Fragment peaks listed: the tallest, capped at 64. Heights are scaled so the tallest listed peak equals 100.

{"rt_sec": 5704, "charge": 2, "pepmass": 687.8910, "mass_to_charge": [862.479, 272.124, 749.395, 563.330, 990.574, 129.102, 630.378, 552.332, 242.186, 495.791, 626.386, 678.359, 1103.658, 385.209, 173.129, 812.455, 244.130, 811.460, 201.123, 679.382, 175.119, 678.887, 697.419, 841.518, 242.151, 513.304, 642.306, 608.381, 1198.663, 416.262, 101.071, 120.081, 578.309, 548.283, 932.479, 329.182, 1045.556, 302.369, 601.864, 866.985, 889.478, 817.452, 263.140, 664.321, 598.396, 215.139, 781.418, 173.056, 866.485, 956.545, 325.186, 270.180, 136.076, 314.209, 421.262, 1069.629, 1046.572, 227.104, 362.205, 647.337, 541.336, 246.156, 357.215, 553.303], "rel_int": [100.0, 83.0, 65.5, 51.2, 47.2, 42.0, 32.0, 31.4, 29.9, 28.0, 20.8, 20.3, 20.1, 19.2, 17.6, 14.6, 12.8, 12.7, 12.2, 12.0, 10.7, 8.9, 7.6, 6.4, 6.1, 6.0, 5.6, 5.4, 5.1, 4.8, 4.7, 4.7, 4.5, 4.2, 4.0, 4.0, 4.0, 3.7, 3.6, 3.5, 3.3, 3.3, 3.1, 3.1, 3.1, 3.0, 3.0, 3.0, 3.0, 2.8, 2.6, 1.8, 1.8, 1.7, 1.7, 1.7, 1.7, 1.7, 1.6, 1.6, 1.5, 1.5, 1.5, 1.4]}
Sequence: DGVLKLADFGLAR
Match confidence: 99%
Mods: none; Matched intensity: 79%; Bond coverage: 11 of 12; Protein match: Cyclin-dependent kinase 9 (CDK9, P50750); Order not fixed by the main ion series: G10-L11
Annotated peaks:
120.081	imm F
173.056	b2
175.119	y1
242.151	internal GLA
242.186	internal LK
244.130	a3
246.156	y2
270.180	internal GVL
272.124	b3
357.215	a4
385.209	b4
416.262	y4
495.791	y9++
513.304	b5
552.332	y10++
563.330	y5
598.396	a6
601.864	y11++
608.381	b6-H2O
626.386	b6
630.378	y12++
678.359	y6
678.887	precursor-H2O++
679.382	precursor-NH3++
697.419	b7
749.395	y7
812.455	b8
862.479	y8
990.574	y9
1103.658	y10
Further peaks fit a co-eluting peptide: SLLQPLNVEIDPEIQKVK (3+), giving b2 201.123, b3 314.209, y7 841.518, y8 956.545, y9 1069.629, y10 1198.663

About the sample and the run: Taxonomy: Homo sapiens. Sample conditions: material: cultured breast cancer cells; fraction: 01. Proteolysis: trypsin. Fragmentation was done with HCD.